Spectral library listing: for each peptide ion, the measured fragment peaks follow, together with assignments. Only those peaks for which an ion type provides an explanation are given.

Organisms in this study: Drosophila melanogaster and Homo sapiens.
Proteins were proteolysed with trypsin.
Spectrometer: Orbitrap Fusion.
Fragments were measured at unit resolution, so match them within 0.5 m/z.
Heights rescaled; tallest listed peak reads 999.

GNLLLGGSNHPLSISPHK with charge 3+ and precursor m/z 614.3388
147.07; 126 y1
155.01; 116 b2-NH3
172.04; 512 b2
257.08; 116 a3
284.20; 245 y2
285.17; 651 b3
370.23; 95 a4
381.14; 304 y3
398.20; 158 b4
468.16; 126 y4
565.28; 100 y10 2+
637.41; 145 y12 2+
665.92; 999 y13 2+
722.47; 988 y14 2+
779.12; 714 y15 2+
878.36; 500 y8
879.36; 243 y8 isotope
Confidence: 0.99

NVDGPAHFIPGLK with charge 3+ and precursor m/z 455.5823
110.23; 79 immonium H
120.07; 999 immonium F
129.10; 384 y1-H2O
147.10; 263 y1
186.11; 612 a2
197.12; 90 b2-NH3
214.14; 84 b2
260.16; 78 y2
406.35; 184 y7 2+
414.25; 541 y4
415.26; 121 y4 isotope
441.88; 71 y8 2+
490.35; 142 y9 2+
518.88; 312 y10 2+
527.30; 122 y5
576.41; 246 y11 2+
811.39; 77 y7
Confidence: 0.99